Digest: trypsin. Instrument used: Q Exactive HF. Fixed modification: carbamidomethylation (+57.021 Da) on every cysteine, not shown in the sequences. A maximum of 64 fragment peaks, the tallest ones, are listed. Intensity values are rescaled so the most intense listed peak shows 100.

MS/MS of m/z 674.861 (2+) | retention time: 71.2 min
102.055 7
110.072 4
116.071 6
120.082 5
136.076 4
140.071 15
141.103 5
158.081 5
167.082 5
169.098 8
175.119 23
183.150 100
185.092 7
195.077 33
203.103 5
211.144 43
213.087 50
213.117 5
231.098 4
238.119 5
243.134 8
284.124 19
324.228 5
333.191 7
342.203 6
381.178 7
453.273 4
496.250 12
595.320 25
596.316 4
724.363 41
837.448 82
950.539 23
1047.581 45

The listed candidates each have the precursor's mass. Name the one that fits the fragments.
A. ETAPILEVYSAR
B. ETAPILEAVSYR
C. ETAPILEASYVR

A
The number of matched b and y ions is 9 for A, 7 for B and 7 for C.

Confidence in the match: 0.99
Peak assignments:
102.055: a1
136.076: Y immonium
141.103: internal-AP-CO
169.098: internal-AP
175.119: y1
183.150: internal-PI-CO
203.103: a2
211.144: internal-PI
213.087: b2-H2O
231.098: b2
243.134: internal-LE
284.124: b3-H2O
324.228: internal-PIL
333.191: y3
342.203: internal-LEV
381.178: b4-H2O
453.273: internal-PILE
496.250: y4
595.320: y5
724.363: y6
837.448: y7
950.539: y8
1047.581: y9